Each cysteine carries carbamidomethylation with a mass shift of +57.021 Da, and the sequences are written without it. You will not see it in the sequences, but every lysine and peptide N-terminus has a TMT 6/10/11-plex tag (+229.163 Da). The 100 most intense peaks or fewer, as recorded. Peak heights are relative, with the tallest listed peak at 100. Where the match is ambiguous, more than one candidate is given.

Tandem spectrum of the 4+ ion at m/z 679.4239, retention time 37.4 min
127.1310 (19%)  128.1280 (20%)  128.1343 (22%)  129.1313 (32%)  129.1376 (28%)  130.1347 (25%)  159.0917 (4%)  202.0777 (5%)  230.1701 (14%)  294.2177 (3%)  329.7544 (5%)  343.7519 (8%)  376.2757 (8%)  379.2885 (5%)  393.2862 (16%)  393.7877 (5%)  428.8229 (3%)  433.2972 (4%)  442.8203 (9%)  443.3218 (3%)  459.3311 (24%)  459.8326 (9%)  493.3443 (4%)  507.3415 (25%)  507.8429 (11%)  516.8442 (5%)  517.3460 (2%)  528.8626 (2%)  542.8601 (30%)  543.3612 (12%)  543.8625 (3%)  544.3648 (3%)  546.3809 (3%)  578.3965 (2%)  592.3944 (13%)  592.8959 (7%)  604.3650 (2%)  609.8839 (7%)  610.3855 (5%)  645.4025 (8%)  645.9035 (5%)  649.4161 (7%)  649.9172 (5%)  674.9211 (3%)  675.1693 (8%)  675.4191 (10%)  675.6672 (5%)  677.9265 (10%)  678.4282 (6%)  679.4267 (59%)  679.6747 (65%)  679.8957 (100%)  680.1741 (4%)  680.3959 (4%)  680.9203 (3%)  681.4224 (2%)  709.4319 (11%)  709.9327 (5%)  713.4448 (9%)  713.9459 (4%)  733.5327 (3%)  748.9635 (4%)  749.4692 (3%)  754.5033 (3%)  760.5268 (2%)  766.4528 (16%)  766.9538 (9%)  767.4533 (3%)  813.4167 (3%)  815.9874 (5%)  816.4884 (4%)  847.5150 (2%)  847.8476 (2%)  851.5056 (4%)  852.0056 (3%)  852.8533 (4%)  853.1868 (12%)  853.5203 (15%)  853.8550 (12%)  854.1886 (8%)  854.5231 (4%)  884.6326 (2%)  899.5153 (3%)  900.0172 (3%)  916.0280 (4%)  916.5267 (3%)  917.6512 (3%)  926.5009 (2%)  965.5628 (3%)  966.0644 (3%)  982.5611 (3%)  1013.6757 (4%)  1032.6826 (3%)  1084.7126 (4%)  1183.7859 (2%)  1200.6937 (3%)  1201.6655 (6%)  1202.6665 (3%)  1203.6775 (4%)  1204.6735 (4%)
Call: KVVVEAVNGAAWDALKK (confidence 0.99)
PTMs: only the fixed ones
Elemental formula: C114[13C]16H216N26[15N]4O31
Mass error: -0.0 ppm
Share of listed intensity explained: 72%
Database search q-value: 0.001
Precursor neutral mass: 2713.666 Da
Residues the ladder does not order: G9-A10, A14-L15
Ion assignments:
679.6747	precursor^4 isotope
679.4267	precursor^4
129.1313	reporter ion
542.8601	b6^2
129.1376	reporter ion
130.1347	reporter ion
507.3415	b5^2
459.3311	y4^2
128.1343	reporter ion
128.1280	reporter ion
127.1310	reporter ion
766.4528	y10^2
393.2862	b3^2
230.1701	tag ion
592.3944	b7^2
543.3612	b6^2 isotope
507.8429	b5^2 isotope
709.4319	y9^2
675.4191	precursor-NH3^4 isotope
459.8326	y4^2 isotope
766.9538	y10^2 isotope
442.8203	b4^2
713.4448	b10^2
645.4025	y7^2
343.7519	b2^2
376.2757	y1
675.1693	precursor-NH3^4
609.8839	y6^2
592.8959	b7^2 isotope
649.4161	b8^2
815.9874	y11^2
709.9327	y9^2 isotope
516.8442	y5^2
645.9035	y7^2 isotope
393.7877	b3^2 isotope
649.9172	b8^2 isotope
675.6672	precursor-NH3^4 2nd isotope
610.3855	y6^2 isotope
1084.7126	b6
748.9635	b11^2
851.5056	y12^2
816.4884	y11^2 isotope
916.0280	y13^2
713.9459	b10^2 isotope
1013.6757	b5
159.0917	W immonium
852.0056	y12^2 isotope
1032.6826	y5
767.4533	y10^2 2nd isotope
749.4692	b11^2 isotope
899.5153	b13^2
733.5327	y2
544.3648	b6^2 3rd isotope
443.3218	b4^2 isotope
965.5628	y14^2
674.9211	precursor-H2O^4
917.6512	y4
543.8625	b6^2 2nd isotope
294.2177	b1^2
916.5267	y13^2 isotope
966.0644	y14^2 isotope
900.0172	b13^2 isotope
1183.7859	b7
884.6326	b4
517.3460	y5^2 isotope

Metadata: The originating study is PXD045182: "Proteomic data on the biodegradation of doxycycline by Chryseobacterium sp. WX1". Sample source (organism): Chryseobacterium sp. P567. The sample: strain: WX1; material: cells; time: 24 h; medium: doxycycline degradation medium. Enzyme used for proteolysis: trypsin. These are HCD spectra acquired on Orbitrap Exploris 480.